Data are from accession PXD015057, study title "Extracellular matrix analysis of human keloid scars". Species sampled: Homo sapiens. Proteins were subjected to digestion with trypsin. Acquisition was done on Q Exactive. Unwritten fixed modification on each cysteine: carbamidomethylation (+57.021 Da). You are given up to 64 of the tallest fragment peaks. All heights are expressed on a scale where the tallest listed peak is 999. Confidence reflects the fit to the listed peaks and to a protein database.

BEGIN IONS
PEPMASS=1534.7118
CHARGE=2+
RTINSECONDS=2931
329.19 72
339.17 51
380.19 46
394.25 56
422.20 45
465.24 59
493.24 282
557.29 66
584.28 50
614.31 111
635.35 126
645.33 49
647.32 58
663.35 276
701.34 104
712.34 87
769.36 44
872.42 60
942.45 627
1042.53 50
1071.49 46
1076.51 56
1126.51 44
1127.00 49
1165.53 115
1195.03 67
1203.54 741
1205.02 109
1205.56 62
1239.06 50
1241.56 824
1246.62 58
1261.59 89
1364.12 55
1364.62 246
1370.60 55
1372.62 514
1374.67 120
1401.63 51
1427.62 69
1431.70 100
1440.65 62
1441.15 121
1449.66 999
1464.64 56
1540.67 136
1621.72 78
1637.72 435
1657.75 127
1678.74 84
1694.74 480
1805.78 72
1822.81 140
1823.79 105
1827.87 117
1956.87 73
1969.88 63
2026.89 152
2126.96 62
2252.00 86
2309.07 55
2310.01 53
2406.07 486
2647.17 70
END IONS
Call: GLPGPP[Oxidation]GAPGPQGFQGPP[Oxidation]GEP[Oxidation]GEP[Oxidation]GASGPMGPR, 50%; else GLP[Oxidation]GPPGAPGPQGFQGPP[Oxidation]GEP[Oxidation]GEP[Oxidation]GASGPMGPR, 20%; else none of these, 30%
Measured neutral mass: 3067.409 Da
Identified fragments (top candidate): 329.19 y3 | 339.17 int PP[Oxidation]GA | 380.19 int PGPQ | 422.20 int PGPP[Oxidation]G | 493.24 int PGPP[Oxidation]GA | 557.29 y5 | 584.28 int PGPQGF | 614.31 y6 | 635.35 a8 | 645.33 b8-H2O | 663.35 b8 | 701.34 y7 | 942.45 y10 | 1042.53 b12 | 1071.49 y11 | 1126.51 y23(2+) | 1195.03 y25-NH3(2+) | 1203.54 y25(2+) | 1239.06 y26(2+) | 1241.56 y13 | 1246.62 b14 | 1364.12 y29-NH3(2+) | 1370.60 y14 | 1372.62 y29(2+) | 1374.67 b15 | 1427.62 y15 | 1431.70 b16 | 1440.65 y31-H2O(2+) | 1441.15 y31-NH3(2+) | 1449.66 y31(2+) | 1540.67 y16 | 1637.72 y17 | 1694.74 y18 | 1805.78 y19-NH3 | 1822.81 y19 | 1827.87 b20 | 1969.88 y20 | 2026.89 y21 | 2126.96 b23 | 2252.00 y23 | 2406.07 y25 | 2647.17 y28